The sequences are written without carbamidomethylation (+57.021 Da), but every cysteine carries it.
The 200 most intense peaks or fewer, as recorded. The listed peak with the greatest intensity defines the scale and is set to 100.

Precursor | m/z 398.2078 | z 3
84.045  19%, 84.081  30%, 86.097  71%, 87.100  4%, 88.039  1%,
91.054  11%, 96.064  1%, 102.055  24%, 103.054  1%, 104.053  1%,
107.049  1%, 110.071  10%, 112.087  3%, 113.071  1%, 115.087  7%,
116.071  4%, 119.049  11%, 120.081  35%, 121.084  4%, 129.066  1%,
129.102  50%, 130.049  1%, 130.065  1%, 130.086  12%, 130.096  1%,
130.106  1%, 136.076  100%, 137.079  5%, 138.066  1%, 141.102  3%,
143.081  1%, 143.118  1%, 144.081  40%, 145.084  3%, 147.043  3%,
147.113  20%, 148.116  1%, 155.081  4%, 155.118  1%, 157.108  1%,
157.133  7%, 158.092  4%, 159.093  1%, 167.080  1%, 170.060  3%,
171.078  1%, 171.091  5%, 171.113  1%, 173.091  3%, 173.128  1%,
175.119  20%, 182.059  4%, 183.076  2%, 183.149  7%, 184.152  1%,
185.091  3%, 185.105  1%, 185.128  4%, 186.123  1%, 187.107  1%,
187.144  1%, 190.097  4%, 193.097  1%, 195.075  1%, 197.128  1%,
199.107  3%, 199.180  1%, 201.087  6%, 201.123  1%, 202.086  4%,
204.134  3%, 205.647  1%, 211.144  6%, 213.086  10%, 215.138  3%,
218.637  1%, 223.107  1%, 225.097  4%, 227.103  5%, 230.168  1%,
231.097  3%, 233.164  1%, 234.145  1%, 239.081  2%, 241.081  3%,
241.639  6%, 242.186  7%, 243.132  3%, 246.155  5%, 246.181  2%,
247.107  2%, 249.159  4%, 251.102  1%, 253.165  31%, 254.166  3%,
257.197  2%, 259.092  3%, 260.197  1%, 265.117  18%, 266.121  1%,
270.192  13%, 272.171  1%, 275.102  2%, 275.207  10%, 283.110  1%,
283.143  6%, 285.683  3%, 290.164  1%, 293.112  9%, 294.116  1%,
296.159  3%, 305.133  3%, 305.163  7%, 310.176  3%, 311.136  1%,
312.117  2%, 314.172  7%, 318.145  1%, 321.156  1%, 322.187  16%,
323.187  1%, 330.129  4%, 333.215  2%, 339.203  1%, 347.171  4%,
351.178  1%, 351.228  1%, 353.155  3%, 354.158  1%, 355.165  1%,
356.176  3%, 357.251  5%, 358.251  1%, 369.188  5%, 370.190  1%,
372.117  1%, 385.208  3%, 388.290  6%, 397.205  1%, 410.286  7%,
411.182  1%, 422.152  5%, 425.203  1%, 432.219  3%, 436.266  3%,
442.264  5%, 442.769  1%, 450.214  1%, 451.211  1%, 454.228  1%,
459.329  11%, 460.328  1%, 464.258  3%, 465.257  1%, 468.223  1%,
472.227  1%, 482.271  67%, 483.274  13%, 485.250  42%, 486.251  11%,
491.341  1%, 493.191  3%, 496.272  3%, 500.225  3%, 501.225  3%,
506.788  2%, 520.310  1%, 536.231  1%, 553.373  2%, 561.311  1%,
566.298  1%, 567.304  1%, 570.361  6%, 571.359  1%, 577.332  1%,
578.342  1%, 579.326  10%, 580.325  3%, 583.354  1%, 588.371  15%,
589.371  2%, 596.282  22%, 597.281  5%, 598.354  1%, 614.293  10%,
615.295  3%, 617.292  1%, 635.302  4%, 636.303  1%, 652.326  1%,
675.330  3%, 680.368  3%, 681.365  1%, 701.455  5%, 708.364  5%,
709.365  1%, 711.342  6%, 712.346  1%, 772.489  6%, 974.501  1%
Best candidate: LRPDPEYFR
Conf.: firm
Theoretical neutral mass: 1191.6037 Da; Intensity explained: 55%; Residues the ladder does not order: L1-R2, P3-D4
Annotation: 84.045 (imm(E-H2O)); 86.097 (imm(L/I)); 87.100 (imm(L/I)+i); 88.039 (imm(D)); 102.055 (imm(E)); 112.087 (imm(R-NH3)); 120.081 (imm(F)); 121.084 (imm(F)+i); 136.076 (imm(Y)); 137.079 (imm(Y)+i); 157.108 (y1-H2O); 158.092 (y1-NH3); 175.119 (y1); 185.091 (int PD-CO); 199.107 (int PE-CO); 213.086 (int PD); 227.103 (int PE); 241.639 (b4²⁺); 243.132 (y3²⁺); 253.165 (b2-NH3); 254.166 (b2-NH3+i); 265.117 (int EY-CO); 266.121 (int EY-CO+i); 270.192 (b2); 275.102 (int EY-H2O); 283.143 (int YF-CO); 290.164 (b5²⁺); 293.112 (int EY); 294.116 (int EY+i); 305.163 (y2-NH3); 311.136 (int YF); 322.187 (y2); 323.187 (y2+i); 347.171 (y5-H2O²⁺); 356.176 (y5²⁺); 369.188 (int RPD); 370.190 (int RPD+i); 464.258 (b4-H2O); 468.223 (y3-NH3); 482.271 (b4); 483.274 (b4+i); 485.250 (y3); 486.251 (y3+i); 561.311 (b5-H2O); 579.326 (b5); 580.325 (b5+i); 596.282 (y4-H2O); 597.281 (y4-H2O+i); 614.293 (y4); 615.295 (y4+i); 680.368 (a6); 708.364 (b6); 709.365 (b6+i); 711.342 (y5); 712.346 (y5+i)

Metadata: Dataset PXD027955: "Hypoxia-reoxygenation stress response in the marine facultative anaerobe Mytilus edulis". The sample originates from Mytilus edulis. enzyme=trypsin. Spectra were acquired on Q Exactive.